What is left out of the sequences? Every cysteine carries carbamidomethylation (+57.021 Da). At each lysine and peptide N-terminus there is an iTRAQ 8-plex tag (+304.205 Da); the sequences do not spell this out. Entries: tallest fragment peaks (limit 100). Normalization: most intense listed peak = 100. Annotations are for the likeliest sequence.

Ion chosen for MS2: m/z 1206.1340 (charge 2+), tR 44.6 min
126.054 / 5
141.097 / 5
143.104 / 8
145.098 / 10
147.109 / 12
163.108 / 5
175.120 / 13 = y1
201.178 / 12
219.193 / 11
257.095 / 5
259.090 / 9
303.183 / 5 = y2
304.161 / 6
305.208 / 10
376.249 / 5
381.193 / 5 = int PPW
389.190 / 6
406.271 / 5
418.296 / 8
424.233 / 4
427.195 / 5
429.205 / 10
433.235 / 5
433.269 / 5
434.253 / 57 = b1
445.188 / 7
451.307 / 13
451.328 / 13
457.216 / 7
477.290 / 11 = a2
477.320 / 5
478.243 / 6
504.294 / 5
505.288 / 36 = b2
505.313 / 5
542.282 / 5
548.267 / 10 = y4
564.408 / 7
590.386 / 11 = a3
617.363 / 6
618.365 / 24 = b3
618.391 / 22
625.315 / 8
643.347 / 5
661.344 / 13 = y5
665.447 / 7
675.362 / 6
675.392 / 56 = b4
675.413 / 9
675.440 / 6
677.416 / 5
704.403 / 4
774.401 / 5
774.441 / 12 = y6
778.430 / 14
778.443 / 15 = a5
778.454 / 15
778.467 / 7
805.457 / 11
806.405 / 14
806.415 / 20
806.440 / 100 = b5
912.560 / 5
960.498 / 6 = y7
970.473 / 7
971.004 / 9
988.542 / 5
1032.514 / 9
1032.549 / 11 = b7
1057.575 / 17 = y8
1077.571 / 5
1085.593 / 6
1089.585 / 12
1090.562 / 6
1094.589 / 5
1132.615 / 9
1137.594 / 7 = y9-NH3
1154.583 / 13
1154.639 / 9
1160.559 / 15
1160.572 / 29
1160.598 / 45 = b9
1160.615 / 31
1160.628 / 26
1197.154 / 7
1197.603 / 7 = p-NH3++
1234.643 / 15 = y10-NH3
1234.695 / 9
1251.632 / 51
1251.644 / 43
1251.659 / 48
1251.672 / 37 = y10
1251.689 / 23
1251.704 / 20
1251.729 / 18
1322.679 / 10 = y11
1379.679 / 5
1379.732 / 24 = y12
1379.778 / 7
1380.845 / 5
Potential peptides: {"EALGMPEGAPPPWLINMQR": "99%"}
Modified residues: only the fixed ones | Formula: C101[13C]7H171N28[15N]O29S2 | Precursor mass error: +3.7 ppm | Explained intensity: 40% | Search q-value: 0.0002 | Source protein: PSP proline-rich domain-containing protein (Ahy_B10g101019, A0A444WYE0) | Position in protein: 284-302 | Neutral mass: 2410.253 Da

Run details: Derived from Arachis hypogaea. Sample conditions: run type: fraction series; material: shell; extract: high-pH reversed-phase peptide fraction; itraq channels: mixed treatment conditions. Proteins were subjected to digestion with trypsin. Analysis was carried out on TripleTOF 5600.